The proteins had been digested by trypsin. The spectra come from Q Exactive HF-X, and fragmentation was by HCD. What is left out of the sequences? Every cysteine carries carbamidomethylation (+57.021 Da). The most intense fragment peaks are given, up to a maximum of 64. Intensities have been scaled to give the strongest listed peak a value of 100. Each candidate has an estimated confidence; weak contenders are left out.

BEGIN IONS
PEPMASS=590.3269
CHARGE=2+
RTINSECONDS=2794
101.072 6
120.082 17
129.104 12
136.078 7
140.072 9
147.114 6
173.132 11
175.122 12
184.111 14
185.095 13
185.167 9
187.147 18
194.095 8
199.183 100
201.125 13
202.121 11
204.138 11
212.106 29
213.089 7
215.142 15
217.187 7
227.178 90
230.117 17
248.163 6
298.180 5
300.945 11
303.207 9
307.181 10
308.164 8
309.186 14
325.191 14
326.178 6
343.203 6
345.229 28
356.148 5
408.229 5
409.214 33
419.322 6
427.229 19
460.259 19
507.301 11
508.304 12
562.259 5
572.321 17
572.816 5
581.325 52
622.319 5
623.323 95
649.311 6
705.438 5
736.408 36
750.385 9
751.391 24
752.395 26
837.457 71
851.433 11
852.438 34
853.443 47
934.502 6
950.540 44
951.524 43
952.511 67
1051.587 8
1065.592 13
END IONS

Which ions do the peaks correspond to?
m/z 175.12: y1
m/z 345.23: y3
m/z 460.26: y4
m/z 623.32: y5
m/z 736.41: y6
m/z 837.46: y7
m/z 950.54: y8
m/z 1051.59: y9
m/z 230.12: b2
m/z 343.20: b3
m/z 934.50: b8
m/z 212.11: b2-H2O
m/z 213.09: b2-NH3
m/z 325.19: b3-H2O
m/z 326.18: b3-NH3
m/z 427.23: b4-NH3
m/z 101.07: a1
m/z 202.12: a2
m/z 581.33: precursor-H2O^2
m/z 136.08: imm. Y

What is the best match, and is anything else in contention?
QTITIYDVAR
Estimated probability: 0.90

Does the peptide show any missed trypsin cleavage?
Count: 0.